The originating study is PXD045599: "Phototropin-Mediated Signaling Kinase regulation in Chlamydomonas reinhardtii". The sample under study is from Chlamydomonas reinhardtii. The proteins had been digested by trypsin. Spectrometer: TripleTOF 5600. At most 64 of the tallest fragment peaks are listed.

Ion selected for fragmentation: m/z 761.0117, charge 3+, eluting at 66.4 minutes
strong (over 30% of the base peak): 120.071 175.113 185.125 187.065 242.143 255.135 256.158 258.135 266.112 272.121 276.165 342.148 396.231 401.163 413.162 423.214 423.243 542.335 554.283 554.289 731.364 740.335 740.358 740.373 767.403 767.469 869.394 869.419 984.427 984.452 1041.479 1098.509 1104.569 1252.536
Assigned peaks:
276.165,y2 +TR
423.243,y3 +F
554.283,y4 +M
740.335,y6 +GE
869.394,y7 +E
984.427,y8 +D
1252.536,y11 +GPN
185.125,b2 +AL
767.403,b8-18
Top hit: ALAAETEVEDGPNDEGEMFTR
Assignment confidence: 0.90
Mods: none | Formula: C94H145N25O39S | Error: +12.3 ppm | Matched intensity: 28% | Species: Chlamydomonas reinhardtii | Observed mass: 2280.013 Da | Order taken from the database: A1-L2, A3-D10, G11-N13, G16-E17, T20-R21